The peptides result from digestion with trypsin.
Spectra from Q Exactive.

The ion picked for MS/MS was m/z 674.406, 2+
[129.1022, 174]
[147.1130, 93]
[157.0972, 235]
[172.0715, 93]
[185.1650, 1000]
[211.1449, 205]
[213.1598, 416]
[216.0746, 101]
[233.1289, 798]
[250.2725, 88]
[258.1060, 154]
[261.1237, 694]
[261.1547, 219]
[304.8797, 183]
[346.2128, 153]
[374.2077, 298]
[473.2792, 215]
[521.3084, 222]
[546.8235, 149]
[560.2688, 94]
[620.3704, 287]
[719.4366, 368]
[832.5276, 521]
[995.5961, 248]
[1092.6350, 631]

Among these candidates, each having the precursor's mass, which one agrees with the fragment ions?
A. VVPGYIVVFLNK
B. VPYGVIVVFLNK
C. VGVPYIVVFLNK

C
Matched fragment ions of the b and y series: 7 for A, 6 for B and 10 for C.

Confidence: 0.99
Ions assigned: 147.1130 -> y1 | 261.1547 -> y2 | 521.3084 -> y4 | 620.3704 -> y5 | 719.4366 -> y6 | 832.5276 -> y7 | 995.5961 -> y8 | 1092.6350 -> y9 | 546.8235 -> y9^2+ | 157.0972 -> b2 | 129.1022 -> a2 | 185.1650 -> int. IV-CO | 213.1598 -> int. IV | 233.1289 -> int. PY-CO | 261.1237 -> int. PY | 346.2128 -> int. VVF | 374.2077 -> int. PYI